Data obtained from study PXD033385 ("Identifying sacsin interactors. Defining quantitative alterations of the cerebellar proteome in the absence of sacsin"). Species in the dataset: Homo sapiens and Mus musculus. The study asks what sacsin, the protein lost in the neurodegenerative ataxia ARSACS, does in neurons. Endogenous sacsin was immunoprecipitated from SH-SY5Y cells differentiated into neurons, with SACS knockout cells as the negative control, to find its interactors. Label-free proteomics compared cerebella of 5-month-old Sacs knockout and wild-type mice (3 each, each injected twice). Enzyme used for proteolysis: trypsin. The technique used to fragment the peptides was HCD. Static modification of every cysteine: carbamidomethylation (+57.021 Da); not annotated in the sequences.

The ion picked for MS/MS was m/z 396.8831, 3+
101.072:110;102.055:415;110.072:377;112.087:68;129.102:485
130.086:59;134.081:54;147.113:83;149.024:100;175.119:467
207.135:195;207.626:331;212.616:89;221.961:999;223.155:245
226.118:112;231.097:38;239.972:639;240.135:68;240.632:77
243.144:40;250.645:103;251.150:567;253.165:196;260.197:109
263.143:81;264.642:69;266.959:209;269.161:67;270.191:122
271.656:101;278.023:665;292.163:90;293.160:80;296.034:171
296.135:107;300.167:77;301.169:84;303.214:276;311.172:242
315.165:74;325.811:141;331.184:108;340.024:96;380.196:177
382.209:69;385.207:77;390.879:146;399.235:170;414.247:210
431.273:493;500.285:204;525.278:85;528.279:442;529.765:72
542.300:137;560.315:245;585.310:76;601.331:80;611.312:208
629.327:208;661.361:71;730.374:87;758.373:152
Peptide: LREETEQKR (0.99)
Modified residues: none | Bonds covered: 7 of 8 | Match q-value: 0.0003
Peak labels: 101.072 Q immonium; 102.055 E immonium; 112.087 R-NH3 immonium; 175.119 y1; 207.626 y3-NH3^2; 253.165 b2-NH3; 264.642 b4^2; 270.191 b2; 271.656 y4-H2O^2; 303.214 y2; 315.165 b5^2; 331.184 y5^2; 382.209 b3-NH3; 390.879 prec-H2O^3; 399.235 b3; 414.247 y3-NH3; 431.273 y3; 500.285 a4; 528.279 b4; 529.765 y8-NH3^2; 542.300 y4-H2O; 560.315 y4; 601.331 a5; 611.312 b5-H2O; 629.327 b5; 661.361 y5; 730.374 a6; 758.373 b6